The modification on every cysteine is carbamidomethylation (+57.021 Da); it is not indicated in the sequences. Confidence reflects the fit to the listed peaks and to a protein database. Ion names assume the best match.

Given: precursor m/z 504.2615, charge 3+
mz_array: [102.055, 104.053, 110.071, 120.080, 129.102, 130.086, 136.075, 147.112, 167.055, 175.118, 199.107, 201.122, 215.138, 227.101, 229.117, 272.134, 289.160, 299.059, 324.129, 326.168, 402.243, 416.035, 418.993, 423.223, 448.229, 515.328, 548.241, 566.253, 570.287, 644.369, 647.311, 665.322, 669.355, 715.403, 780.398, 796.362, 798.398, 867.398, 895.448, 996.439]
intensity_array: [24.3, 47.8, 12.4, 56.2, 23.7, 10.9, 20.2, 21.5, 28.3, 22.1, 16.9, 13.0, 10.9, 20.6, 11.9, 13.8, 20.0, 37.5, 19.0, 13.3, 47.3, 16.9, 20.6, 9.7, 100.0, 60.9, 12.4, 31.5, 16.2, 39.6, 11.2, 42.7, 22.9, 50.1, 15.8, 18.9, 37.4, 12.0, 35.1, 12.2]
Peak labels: [(175.12, "y1+ +R"), (289.16, "y2+ +N"), (402.24, "y3+ +I"), (515.33, "y4+ +L"), (644.37, "y5+ +E"), (715.40, "y6+ +A"), (324.13, "b3+ +EGH"), (566.25, "b5+ +LE"), (665.32, "b6+ +V"), (796.36, "b7+ +M"), (867.40, "b8+ +A"), (996.44, "b9+ +E"), (272.13, "y2-NH3+"), (548.24, "b5-H2O+"), (647.31, "b6-H2O+"), (102.06, "a1+"), (201.12, "internal EV-CO"), (229.12, "internal EV"), (104.05, "imm. M"), (110.07, "imm. H")]
Sequence: EGHLEVMAELINR
Confidence in the match: confident, 99%
Other contenders: -
Modified residues: none; Formula: C64H107N19O21S; Monoisotopic mass: 1509.7610 Da; Error: +1.1 ppm; Explained intensity: 49%; Cleavages seen: 9 of 12; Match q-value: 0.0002; Precursor neutral mass: 1509.763 Da; Residues the ladder does not order: E1-H3, L4-E5

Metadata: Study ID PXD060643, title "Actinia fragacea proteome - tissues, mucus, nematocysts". The sample is from Actinia fragacea. The sample: extract: SDT buffer protein extract, trypsin digest. Protease: trypsin. Source instrument: Q Exactive HF.